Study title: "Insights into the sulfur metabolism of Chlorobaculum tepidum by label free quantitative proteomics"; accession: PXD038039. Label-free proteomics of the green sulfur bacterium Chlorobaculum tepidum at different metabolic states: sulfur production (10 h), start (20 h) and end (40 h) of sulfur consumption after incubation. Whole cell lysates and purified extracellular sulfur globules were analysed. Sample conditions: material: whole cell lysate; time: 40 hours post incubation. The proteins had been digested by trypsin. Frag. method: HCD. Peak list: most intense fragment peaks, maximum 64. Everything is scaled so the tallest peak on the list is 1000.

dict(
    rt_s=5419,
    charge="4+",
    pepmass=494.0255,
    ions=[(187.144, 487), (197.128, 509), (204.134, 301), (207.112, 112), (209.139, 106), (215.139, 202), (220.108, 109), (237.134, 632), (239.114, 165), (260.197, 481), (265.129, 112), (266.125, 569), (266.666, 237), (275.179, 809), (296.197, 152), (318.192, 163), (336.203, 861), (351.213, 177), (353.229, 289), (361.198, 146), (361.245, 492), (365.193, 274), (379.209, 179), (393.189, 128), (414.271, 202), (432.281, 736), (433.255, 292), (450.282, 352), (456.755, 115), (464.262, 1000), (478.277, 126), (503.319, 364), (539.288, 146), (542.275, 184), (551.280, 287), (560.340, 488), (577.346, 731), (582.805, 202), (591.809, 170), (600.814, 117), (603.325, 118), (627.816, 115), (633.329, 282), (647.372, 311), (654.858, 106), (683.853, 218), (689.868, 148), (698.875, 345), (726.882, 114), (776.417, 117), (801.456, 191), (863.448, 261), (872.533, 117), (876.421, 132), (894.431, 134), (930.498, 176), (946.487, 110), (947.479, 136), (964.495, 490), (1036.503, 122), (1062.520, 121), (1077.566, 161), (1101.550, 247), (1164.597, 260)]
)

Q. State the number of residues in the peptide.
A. 19 amino acid residues.

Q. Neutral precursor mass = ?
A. From (m/z − 1.00728) × 4 we get 1972.073 Da.

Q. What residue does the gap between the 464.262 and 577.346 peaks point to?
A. Observed difference: 113.084. Matching residue: leucine or isoleucine (L/I). Residue mass: 113.084.

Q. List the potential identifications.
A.
  VVHQIPVVHTSESGAATLK | very likely, 95%

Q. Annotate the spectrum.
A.
- 197.128: PV internal
- 209.139: VH-28 internal
- 237.134: VH internal
- 239.114: HT internal
- 260.197: y2
- 266.125: HQ internal
- 296.197: PVV internal
- 318.192: b3-18
- 336.203: b3
- 361.245: y3
- 365.193: VHQ internal
- 379.209: HQI internal
- 414.271: y4-18
- 432.281: y4
- 433.255: PVVH internal
- 464.262: b4
- 478.277: VHQI internal
- 503.319: y5
- 542.275: y11-18^2+
- 551.280: y11^2+
- 560.340: y6
- 577.346: b5
- 591.809: y12-18^2+
- 600.814: y12^2+
- 647.372: y7
- 654.858: b12-18^2+
- 689.868: y14-18^2+
- 698.875: y14^2+
- 726.882: b14-18^2+
- 776.417: y8
- 863.448: y9
- 872.533: b8
- 946.487: y10-18
- 964.495: y10
- 1101.550: y11
Probably co-isolated: ITTSFELNRVDGK (3+), giving y2 204.134, b2 215.139, y7 801.456, y8 930.498, y9 1077.566, y10 1164.597